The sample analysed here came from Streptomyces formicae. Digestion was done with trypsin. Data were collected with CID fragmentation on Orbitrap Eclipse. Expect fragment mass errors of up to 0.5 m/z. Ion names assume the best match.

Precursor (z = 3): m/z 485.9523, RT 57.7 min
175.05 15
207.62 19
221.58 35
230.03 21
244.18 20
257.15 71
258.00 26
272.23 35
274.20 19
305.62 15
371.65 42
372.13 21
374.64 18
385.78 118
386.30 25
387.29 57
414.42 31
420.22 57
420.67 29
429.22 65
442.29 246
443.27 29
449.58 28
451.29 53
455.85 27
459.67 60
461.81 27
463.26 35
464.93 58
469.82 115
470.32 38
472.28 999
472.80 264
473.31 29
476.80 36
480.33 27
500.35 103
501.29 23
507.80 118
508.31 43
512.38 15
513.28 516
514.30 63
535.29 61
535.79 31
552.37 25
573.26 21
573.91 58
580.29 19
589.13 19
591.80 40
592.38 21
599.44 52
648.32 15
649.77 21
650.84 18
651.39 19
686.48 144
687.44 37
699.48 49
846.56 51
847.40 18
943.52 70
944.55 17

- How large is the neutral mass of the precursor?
  The m/z less the proton mass (1.00728), all multiplied by 3, is 1454.835 Da.

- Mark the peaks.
  274.20 y2; 387.29 y3; 500.35 y4; 599.44 y5; 686.48 y6; 846.56 y7; 943.52 y8; 472.28 y8++; 507.80 y9++; 442.29 b1; 513.28 b2; 385.78 b4++; 429.22 b5++; 535.29 b7++; 469.82 b6-H2O++; 443.27 b1 isotope; 501.29 y4 isotope; 514.30 b2 isotope; 687.44 y6 isotope; 847.40 y7 isotope; 944.55 y8 isotope

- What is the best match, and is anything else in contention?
  (tmtpro)-HAPC(cam)SVLIVR (prob. 99%)

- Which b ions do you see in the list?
  b1, b2, b4, b5 and b7.